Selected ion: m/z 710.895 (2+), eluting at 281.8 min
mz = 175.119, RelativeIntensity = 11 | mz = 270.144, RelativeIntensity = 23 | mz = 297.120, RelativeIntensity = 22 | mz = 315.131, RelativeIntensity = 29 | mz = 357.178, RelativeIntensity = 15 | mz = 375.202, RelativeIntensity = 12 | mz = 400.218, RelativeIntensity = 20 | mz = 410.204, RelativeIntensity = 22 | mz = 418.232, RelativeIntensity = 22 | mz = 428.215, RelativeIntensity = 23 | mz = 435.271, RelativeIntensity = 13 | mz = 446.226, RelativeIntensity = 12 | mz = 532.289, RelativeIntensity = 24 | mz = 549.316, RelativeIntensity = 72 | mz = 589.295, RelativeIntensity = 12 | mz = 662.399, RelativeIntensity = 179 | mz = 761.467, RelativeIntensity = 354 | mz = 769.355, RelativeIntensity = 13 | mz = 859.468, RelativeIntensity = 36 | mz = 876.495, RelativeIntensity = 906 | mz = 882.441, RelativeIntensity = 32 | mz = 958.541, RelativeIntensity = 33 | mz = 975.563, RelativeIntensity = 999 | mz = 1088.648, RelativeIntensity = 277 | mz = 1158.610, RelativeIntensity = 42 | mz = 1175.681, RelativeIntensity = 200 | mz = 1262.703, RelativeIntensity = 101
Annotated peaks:
175.119 → y1
435.271 → y3
549.316 → y4
662.399 → y5
761.467 → y6
876.495 → y7
975.563 → y8
1088.648 → y9
1175.681 → y10
1262.703 → y11
446.226 → b5
532.289 → y4-NH3
859.468 → y7-NH3
958.541 → y8-NH3
315.131 → b4-H2O
428.215 → b5-H2O
418.232 → a5
375.202 → int(INF)
Potential peptides:
  ASSSLVDVINFLR, 0.99
Modifications: none
Chemical formula: C63H105N17O20
Calculated mass: 1419.7722 Da
Intensity explained: 94%
Bond coverage: 10 of 12
Precursor neutral mass: 1419.775 Da

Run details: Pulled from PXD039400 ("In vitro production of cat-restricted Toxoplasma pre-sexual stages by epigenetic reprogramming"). Species listed for the study: Homo sapiens and Toxoplasma gondii RH. Conditions of this sample: strain: RH AP2XII-1 mAID / AP2XI-2 mAID; material: infected human foreskin fibroblast cells; genotype: AP2XII-1 and AP2XI-2 conditional double knockdown (auxin-inducible degron); treatment: indole-3-acetic acid (AP2 depletion); time: 48 h; medium: DMEM with 10% fetal bovine serum. The digest was prepared with trypsin. MS used: Q Exactive HF.